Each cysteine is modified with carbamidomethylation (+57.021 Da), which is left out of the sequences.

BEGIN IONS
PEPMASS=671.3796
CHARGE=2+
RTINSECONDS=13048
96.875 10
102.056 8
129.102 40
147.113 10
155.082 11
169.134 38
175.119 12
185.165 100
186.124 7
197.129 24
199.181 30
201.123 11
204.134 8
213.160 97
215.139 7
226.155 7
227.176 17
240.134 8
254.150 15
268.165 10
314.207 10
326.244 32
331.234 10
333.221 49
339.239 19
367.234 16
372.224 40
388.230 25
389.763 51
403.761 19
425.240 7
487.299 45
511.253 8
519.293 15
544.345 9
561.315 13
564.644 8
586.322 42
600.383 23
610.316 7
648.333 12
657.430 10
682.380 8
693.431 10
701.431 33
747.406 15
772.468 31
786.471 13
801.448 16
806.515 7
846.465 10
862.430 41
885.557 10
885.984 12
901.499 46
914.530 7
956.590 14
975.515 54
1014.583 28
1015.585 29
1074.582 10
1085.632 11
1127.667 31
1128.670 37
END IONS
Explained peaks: y1 at 147.113, y2 at 204.134, y4 at 372.224, y5 at 519.293, y6 at 648.333, y7 at 747.406, y8 at 862.430, y9 at 975.515, y10 at 1074.582, y11²⁺ at 586.322, b3 at 268.165, b4 at 367.234, y1-H2O at 129.102, y2-H2O at 186.124, a4 at 339.239, imm E at 102.056
Plausible peptides: {"IGPVLDVEFPAGK": "high, 90%"}
Mods: none
Chemical formula: C63H100N14O18
Error: +7.9 ppm
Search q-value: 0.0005
Measured neutral mass: 1340.745 Da
Cleavage: one end was not made by the enzyme

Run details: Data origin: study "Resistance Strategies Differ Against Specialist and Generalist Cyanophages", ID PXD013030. The sample: organism: Synechococcus; treatment: cyanophage infection. The peptides come from proteins digested with trypsin. These are HCD spectra acquired on Q Exactive.